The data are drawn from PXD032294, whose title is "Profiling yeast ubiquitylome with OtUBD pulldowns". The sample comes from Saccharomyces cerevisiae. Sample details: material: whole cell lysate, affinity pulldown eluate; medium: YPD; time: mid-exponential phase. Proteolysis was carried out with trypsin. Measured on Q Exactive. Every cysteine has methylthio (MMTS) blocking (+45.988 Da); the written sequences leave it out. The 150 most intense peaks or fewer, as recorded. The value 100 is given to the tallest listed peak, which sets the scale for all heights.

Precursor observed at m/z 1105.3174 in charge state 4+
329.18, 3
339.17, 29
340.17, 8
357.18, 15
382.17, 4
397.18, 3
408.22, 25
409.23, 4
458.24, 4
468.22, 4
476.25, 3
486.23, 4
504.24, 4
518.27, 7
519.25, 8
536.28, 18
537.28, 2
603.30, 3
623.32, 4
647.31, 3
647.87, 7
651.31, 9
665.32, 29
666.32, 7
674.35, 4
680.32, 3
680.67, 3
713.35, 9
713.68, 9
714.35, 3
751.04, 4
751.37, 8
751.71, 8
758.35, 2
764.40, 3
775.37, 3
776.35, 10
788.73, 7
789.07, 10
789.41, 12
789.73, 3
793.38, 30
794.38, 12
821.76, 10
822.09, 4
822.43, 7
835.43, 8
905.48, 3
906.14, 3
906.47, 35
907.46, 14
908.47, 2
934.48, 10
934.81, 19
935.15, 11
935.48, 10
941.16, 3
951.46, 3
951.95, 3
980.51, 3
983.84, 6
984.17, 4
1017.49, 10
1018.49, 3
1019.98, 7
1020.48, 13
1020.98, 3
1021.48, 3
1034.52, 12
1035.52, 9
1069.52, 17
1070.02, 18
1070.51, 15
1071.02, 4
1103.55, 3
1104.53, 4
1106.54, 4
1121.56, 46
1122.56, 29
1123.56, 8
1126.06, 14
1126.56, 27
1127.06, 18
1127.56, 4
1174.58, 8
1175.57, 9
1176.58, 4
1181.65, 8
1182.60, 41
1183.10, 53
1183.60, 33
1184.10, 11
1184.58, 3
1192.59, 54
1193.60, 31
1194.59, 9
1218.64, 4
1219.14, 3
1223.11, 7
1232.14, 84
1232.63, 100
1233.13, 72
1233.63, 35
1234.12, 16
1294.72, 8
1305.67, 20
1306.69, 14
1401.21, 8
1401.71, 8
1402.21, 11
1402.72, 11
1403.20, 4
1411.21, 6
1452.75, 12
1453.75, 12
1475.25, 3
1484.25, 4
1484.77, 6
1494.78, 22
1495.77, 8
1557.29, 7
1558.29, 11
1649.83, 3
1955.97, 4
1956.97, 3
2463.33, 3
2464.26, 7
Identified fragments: y3 +FNK (408.22), y4 +Q (536.28), y5 +E (665.32), y6 +Q (793.38), y7 +L (906.47), y8 +Q (1034.52), y9 +S (1121.56), y10 +A (1192.59), y11 +I (1305.67), y12 +F (1452.75), y17 (1955.97), b13(2+) (758.35), b17(2+) (951.46), b18(2+) +H (1019.98), b18(3+) (680.32), b19(2+) +V (1069.52), b19(3+) (713.35), b20(2+) +L (1126.06), b20(3+) (751.04), b21(2+) +L (1182.60), b21(3+) (788.73), b22(2+) +V (1232.14), b22(3+) (821.76), b28(2+) (1557.29), y4-H2O (518.27), y4-NH3 (519.25), y5-H2O (647.31), y6-H2O (775.37), y6-NH3 (776.35), y8-NH3 (1017.49), y9-H2O (1103.55), y10-H2O (1174.58), y10-NH3 (1175.57), y14-NH3(2+) (835.43), y21-H2O(2+) (1181.65), b22-H2O(2+) (1223.11), b26-H2O(2+) (1401.21), b27-NH3(2+) (1475.25), int. SQL (329.18), int. PTAS (357.18), int. SFF (382.17), int. PTASF (504.24), int. PTASFF (651.31), y3 isotope (409.23), y4 isotope (537.28), y5 isotope (666.32), b19(3+) isotope (713.68), b20(3+) isotope (751.37), b20(3+) 2nd isotope (751.71), b21(3+) isotope (789.07), b21(3+) 2nd isotope (789.41), b21(3+) 3rd isotope (789.73), y6 isotope (794.38), b22(3+) isotope (822.09), b22(3+) 2nd isotope (822.43), y7 isotope (907.46), b17(2+) isotope (951.95), y8-NH3 isotope (1018.49), b18(2+) isotope (1020.48), b18(2+) 2nd isotope (1020.98), b18(2+) 3rd isotope (1021.48), y8 isotope (1035.52), b19(2+) isotope (1070.02), b19(2+) 2nd isotope (1070.51), y9 isotope (1122.56), y9 2nd isotope (1123.56), b20(2+) isotope (1126.56), b20(2+) 2nd isotope (1127.06), b20(2+) 3rd isotope (1127.56), y10-NH3 isotope (1176.58), b21(2+) isotope (1183.10), b21(2+) 2nd isotope (1183.60), b21(2+) 3rd isotope (1184.10), y10 isotope (1193.60), b22(2+) isotope (1232.63), b22(2+) 2nd isotope (1233.13), b22(2+) 3rd isotope (1233.63), y11 isotope (1306.69), b26-H2O(2+) isotope (1401.71), b26-H2O(2+) 2nd isotope (1402.21), b26-H2O(2+) 3rd isotope (1402.72), y12 isotope (1453.75), y17 isotope (1956.97)
Plausible peptides:
1) (ac)-MDAYSTRPLTLSHGSLEHVLLVPTASFFIASQLQEQFNK | 90%
PTMs: acetylation on the N-terminus
Molecular formula: C200H309N51O60S
Calculated mass: 4417.2417 Da
Precursor error: -0.3 ppm
Backbone bonds with an ion: 17 of 38
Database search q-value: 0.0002
Organism: Saccharomyces cerevisiae
Observed mass: 4417.240 Da
Order not shown by the fragments: M1-H13, G14-E17, P23-F27, F37-K39